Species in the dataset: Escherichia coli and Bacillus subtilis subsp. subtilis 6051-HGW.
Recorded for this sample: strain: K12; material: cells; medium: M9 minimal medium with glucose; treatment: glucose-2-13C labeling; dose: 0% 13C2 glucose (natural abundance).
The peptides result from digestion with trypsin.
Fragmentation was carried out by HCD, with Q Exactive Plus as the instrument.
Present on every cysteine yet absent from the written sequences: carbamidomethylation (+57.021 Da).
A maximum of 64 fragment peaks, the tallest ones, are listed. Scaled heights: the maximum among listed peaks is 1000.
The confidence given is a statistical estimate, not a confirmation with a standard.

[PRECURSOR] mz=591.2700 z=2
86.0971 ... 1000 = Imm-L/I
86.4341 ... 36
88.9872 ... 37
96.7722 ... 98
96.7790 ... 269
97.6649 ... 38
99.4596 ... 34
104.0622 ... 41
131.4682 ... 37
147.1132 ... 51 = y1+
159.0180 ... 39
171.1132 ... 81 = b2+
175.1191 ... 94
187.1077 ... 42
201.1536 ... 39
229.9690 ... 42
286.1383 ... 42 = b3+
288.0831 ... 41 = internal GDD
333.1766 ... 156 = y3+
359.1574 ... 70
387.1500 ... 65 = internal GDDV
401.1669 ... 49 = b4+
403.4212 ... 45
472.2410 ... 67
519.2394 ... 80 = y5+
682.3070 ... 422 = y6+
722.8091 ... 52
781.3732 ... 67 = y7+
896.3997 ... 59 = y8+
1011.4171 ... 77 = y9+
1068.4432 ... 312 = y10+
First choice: IGDDVYAN[Deamidated]GEK [0.98]
Modified residues: deamidation on N8
Precursor error: +0.5 ppm
Explained intensity: 70%
Bond coverage: 8 of 10
Protein: Ribosomal protein uL16 3-hydroxylase (roxA, P27431)
Taxon: Escherichia coli
Observed mass: 1180.525 Da